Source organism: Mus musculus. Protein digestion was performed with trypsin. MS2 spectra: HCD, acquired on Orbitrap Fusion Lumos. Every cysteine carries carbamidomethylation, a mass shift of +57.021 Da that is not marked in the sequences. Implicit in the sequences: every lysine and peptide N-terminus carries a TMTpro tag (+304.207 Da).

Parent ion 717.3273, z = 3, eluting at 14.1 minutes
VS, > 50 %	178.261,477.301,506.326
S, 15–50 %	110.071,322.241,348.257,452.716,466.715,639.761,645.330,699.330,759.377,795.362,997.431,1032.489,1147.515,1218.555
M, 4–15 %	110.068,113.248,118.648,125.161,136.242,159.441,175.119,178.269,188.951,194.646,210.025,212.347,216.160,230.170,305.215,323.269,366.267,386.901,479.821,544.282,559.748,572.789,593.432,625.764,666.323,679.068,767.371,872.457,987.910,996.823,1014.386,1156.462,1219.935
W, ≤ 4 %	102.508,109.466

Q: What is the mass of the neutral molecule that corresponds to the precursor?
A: Using (m/z − 1.00728) × 3, the mass is 2148.960 Da.

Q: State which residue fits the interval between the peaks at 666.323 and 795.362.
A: The gap comes to 129.039. The residue that fits is glutamate (E), residue mass 129.043.

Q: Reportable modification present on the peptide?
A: Modifications to report: none.

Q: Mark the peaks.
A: 175.119 y1 | 544.282 y5 | 645.330 y6 | 759.377 y7 | 872.457 y8 | 1032.489 y9 | 1147.515 y10 | 1218.555 y11 | 666.323 b4 | 795.362 b5 | 466.715 b6²⁺ | 559.748 b8²⁺ | 639.761 b9²⁺ | 767.371 a5 | 110.071 Imm-H | 305.215 whole tag

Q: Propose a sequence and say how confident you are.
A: GGCSEHADCLNTGPNTR
Match probability: 0.99
Lower-ranked matches: n/a

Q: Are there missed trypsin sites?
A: Count: 0.

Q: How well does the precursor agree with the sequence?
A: A theoretical m/z of 717.3273 puts the error at 0.0 ppm.

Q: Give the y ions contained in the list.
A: y1, y5, y6, y7, y8, y9, y10 and y11.

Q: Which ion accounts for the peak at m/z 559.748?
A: The m/z 559.748 peak is b8²⁺, meaning the first 8 residues (GGCSEHAD), charge 2+.